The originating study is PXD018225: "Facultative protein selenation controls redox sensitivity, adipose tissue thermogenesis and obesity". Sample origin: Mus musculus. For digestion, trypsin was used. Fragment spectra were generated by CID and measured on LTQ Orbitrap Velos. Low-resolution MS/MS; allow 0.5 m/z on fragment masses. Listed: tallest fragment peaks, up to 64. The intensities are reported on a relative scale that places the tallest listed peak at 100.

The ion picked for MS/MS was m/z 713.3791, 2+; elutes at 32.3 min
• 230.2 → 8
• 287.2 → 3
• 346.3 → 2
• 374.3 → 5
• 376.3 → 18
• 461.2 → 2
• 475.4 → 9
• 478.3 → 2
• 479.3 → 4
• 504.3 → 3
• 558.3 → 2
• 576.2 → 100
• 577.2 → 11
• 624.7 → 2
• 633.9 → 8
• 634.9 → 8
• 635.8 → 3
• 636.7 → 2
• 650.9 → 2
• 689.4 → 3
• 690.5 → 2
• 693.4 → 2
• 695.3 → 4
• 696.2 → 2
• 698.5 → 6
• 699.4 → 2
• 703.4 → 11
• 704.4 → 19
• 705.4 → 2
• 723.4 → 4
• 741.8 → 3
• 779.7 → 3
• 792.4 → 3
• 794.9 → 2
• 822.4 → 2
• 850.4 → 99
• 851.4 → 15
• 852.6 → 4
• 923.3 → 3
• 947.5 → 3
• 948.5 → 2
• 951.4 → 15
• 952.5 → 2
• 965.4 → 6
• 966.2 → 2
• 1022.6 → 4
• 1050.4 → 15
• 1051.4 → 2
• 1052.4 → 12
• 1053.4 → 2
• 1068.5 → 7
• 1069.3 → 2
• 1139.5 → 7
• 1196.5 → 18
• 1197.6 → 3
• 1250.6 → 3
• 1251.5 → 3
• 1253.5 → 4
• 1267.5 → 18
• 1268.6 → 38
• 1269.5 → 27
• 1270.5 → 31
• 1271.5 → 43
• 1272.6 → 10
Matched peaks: 576.2 is b4, 850.4 is y4, 704.4 is precursor-H2O 2+, 376.3 is y1, 851.4 is y4 isotope, 951.4 is b6, 1050.4 is b7, 1052.4 is y6, 577.2 is b4 isotope, 703.4 is y3, 475.4 is y2, 1139.5 is y7, 965.4 is y5, 374.3 is b2, 695.3 is a5, 723.4 is b5, 287.2 is b1, 923.3 is a6, 947.5 is y5-H2O, 461.2 is b3, 1053.4 is y6 isotope, 1051.4 is b7 isotope, 558.3 is b4-H2O, 966.2 is y5 isotope, 952.5 is b6 isotope
Potential peptides:
1. (tmt)-GSSDFC(nem)VK(tmt) | 99%
PTMs: a TMT 6/10/11-plex tag on the N-terminus, N-ethylmaleimide on C6 and a TMT 6/10/11-plex tag on K8; Bond coverage: 7 of 7; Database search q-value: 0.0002; Measured neutral mass: 1424.744 Da; Residues the ladder does not order: none